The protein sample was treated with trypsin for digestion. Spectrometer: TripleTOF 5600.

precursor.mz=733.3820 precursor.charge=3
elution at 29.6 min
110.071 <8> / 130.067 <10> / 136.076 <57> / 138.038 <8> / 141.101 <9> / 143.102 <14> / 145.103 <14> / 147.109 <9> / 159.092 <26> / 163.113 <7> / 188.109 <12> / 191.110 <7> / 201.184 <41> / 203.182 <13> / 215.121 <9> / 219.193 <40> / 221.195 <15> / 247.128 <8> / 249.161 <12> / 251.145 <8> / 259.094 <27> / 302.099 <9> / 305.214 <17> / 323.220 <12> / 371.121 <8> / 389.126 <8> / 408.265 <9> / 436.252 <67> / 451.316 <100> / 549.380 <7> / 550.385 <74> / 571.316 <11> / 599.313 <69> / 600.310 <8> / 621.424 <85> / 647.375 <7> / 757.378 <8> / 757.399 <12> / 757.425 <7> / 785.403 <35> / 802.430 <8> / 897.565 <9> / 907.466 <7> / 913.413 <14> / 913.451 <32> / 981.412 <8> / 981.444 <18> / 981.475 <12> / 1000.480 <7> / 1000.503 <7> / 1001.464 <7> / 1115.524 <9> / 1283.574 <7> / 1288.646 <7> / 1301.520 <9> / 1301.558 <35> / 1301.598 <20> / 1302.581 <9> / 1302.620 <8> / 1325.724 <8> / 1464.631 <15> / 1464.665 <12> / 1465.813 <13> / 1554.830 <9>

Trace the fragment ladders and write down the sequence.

The precursor, m/z 733.3820 with charge state 3+, has neutral mass 2197.124 Da.

y ions read from the C-terminal end; the starting point is water plus a proton (19.018):
y1 451.316: +432.298 = K(+304.21)
y2 550.385: +99.069 = V
y3 621.424: +71.039 = A
y5 897.565: +276.141 = possibly L/I + Y
What is left from the last y ion to MH+: 1300.57 = an open gap

b ladder (N-terminus first), start = proton (1.007):
b1 436.252: +435.245 = M with the terminal +304.21
b2 599.313: +163.061 = Y
b3 785.403: +186.090 = W
b4 913.451: +128.048 = Q
b5 1000.480: +87.029 = S
b6 1115.524: +115.044 = perhaps D
b? 1464.631: +349.107 = an open gap

Given the precursor mass, the b ion at 1115.524 and the y ion at 897.565 break bonds that are 186.05 apart: possibly A + D, or E + G
Given the precursor mass, the b ion at 1464.631 and the y ion at 897.565 break bonds that are 163.06 apart: Y
Given the precursor mass, the b ion at 1464.631 and the y ion at 621.424 break bonds that are 113.08 apart: L/I

These singly charged ions give only part of the sequence: [+304.2054]-MYWQS<115.044><186.05>YLAVK[+304.2054]. Each L may be isoleucine.

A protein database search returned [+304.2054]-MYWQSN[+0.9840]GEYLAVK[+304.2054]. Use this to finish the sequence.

N[+0.9840] weighs 115.027, for the gap of 115.044.
GE weighs 186.064, for the gap of 186.05.
Whole peptide: calculated 2197.134 Da, measured 2197.124.

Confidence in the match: 95%
Assigned peaks:
- y1, 451.316
- y3, 621.424
- y2, 550.385
- b2, 599.313
- b1, 436.252
- Y immonium, 136.076
- b8, 1301.558
- b3, 785.403
- b4, 913.451
- W immonium, 159.092
- intact tag, 305.214
- b9, 1464.631
- a3, 757.399
- a2, 571.316
- internal-N[+0.9840]GE, 302.099
- b6, 1115.524
- y5, 897.565
- internal-SN[+0.9840]GE, 389.126
- b5, 1000.480
- b8-H2O, 1283.574